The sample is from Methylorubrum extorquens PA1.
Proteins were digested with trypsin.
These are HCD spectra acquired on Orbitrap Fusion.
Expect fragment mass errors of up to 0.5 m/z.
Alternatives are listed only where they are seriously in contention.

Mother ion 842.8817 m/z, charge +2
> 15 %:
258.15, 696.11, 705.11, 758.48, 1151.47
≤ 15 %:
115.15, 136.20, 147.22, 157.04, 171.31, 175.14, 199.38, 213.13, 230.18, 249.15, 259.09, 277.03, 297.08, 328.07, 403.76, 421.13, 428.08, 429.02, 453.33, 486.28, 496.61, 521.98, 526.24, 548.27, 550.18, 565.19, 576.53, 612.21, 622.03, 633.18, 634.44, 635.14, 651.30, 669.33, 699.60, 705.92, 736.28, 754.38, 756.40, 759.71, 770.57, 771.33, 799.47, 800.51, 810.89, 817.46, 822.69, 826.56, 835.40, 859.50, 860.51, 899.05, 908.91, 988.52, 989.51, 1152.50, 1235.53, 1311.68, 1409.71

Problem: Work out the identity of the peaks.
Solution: 175.14 is y1 +R | 758.48 is y6 | 859.50 is y7 +T | 988.52 is y8 +E | 1151.47 is y9 +Y | 576.53 is y9(2+) | 1311.68 is y10 +C[Carbamidomethyl] | 705.11 is y11(2+) +P | 277.03 is b2 +LY | 826.56 is b6 | 696.11 is y11-18(2+) | 249.15 is a2 | 669.33 is a5 | 136.20 is Imm-Y | 989.51 is y8 M+1 | 1152.50 is y9 M+1

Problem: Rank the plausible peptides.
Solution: LYPC[Carbamidomethyl]YETPEELDR [0.99]

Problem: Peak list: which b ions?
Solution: b2 and b6.

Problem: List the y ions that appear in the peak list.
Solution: y1, y6, y7, y8, y9, y10 and y11.